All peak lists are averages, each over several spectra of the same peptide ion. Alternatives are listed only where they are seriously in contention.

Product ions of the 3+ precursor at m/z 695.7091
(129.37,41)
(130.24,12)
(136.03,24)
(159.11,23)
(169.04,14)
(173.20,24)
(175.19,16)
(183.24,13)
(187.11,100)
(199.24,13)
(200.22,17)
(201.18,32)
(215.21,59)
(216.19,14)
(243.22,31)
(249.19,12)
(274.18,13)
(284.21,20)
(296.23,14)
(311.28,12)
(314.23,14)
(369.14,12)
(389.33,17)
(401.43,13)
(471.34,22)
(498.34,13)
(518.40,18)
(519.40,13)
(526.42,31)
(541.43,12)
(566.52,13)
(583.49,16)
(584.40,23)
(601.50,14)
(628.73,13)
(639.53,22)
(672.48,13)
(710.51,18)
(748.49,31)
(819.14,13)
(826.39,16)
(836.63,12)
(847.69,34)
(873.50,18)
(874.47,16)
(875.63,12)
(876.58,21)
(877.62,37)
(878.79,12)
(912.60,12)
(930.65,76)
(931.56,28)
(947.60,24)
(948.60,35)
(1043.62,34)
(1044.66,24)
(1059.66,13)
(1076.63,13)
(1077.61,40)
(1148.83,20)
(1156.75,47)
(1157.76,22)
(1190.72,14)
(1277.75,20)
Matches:
1. DVISWNTIIIGYAIHGQGK, almost certain
Modified residues: none | Formula: C96H149N25O27 | Calculated mass: 2084.1055 Da | Stretches of unproven order: D1-V2, I3-W5, N6-I8, Q17-K19
Fragment matches:
  159.11 imm. W
  187.11 a2
  215.21 b2
  389.33 y4
  526.42 y5
  583.49 b5-H2O
  601.50 b5
  639.53 y6
  710.51 y7
  873.50 y8
  877.62 b16++
  912.60 b8-NH3
  930.65 y9
  931.56 y9 iso1
  1043.62 y10
  1044.66 y10 iso1
  1156.75 y11
  1157.76 y11 iso1

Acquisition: Species: Zea mays. The fragments were produced by HCD. Fragment tolerance: 0.5 m/z.